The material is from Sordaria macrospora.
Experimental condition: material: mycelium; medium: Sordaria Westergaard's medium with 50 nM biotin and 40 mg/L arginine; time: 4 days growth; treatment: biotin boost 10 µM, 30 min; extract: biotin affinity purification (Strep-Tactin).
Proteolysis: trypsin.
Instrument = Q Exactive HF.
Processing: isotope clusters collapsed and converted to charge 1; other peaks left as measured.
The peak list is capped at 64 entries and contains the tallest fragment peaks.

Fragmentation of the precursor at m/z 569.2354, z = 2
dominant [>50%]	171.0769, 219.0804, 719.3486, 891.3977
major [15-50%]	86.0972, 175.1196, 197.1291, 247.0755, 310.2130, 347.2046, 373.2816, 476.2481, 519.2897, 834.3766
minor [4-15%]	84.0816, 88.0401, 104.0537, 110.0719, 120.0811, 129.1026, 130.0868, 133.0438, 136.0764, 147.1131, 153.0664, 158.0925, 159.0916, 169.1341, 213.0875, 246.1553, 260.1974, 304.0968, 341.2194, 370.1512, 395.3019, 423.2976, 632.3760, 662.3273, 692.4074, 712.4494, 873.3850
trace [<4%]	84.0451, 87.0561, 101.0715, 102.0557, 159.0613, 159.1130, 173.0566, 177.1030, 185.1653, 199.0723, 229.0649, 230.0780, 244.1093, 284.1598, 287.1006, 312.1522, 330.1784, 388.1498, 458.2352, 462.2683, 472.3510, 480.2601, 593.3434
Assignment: DMGDGWETAR (confidence 99%)
Molecular formula: C46H68N14O18S
Precursor mass error: +0.5 ppm
Backbone bonds with an ion: 8 of 9
Protein match: allantoicase (SMACR_02497, A0A8S8ZGK0)
Organism: Sordaria macrospora
Labelled peaks:
ion	m/z
Imm-E-H2O	84.0451
a1	88.0401
Imm-E	102.0557
Imm-M	104.0537
y1-NH3	158.0925
Imm-W	159.0916
internal GD	173.0566
y1	175.1196
a2	219.0804
b2-H2O	229.0649
internal GDG	230.0780
internal GW	244.1093
y2	246.1553
b2	247.0755
b3	304.0968
y3-NH3	330.1784
y3	347.2046
y4-H2O	458.2352
y4	476.2481
y5	662.3273
y6	719.3486
y7	834.3766
y8-H2O	873.3850
y8	891.3977